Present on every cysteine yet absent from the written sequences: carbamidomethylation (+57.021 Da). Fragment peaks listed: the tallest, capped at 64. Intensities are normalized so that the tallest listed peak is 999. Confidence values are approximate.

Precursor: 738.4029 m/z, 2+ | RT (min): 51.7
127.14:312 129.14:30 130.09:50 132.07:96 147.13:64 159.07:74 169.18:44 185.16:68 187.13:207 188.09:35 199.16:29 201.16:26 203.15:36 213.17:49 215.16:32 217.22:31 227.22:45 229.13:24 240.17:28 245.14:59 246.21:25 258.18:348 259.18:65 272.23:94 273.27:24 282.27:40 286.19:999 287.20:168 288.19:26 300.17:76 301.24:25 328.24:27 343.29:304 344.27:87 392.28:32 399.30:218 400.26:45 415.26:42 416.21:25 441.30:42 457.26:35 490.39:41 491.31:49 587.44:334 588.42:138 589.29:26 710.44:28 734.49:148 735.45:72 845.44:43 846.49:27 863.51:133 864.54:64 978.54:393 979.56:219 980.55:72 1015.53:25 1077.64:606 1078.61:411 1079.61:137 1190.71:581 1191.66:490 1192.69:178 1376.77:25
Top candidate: VWIVDEFPFPVK (0.99)
Modified residues: none
Formula: C75H106N14O17
Mass error: +3.5 ppm
Intensity explained: 71%
Bond coverage: 11 of 11
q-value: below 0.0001
Order not shown by the fragments: none
Peak annotations:
129.14,y1-H2O+
130.09,y1-NH3+
147.13,y1+
159.07,immonium W
229.13,y2-NH3+
246.21,y2+
258.18,a2+
286.19,b2+
343.29,y3+
399.30,b3+
400.26,b3+ M+1
490.39,y4+
587.44,y5+
588.42,y5+ M+1
734.49,y6+
735.45,y6+ M+1
845.44,y7-H2O+
863.51,y7+
864.54,y7+ M+1
978.54,y8+
979.56,y8+ M+1
1077.64,y9+
1078.61,y9+ M+1
1190.71,y10+
1191.66,y10+ M+1
1376.77,y11+

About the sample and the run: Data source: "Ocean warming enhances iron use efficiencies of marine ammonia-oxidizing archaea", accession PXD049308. Sample organism: Nitrosopumilus maritimus SCM1. Experimental condition: strain: SCM1; material: whole cells; medium: trace metal clean medium with 1 mM ammonia. The protein sample was treated with trypsin for digestion. Instrument | Orbitrap Fusion. Fragment m/z values are accurate only to about 0.5.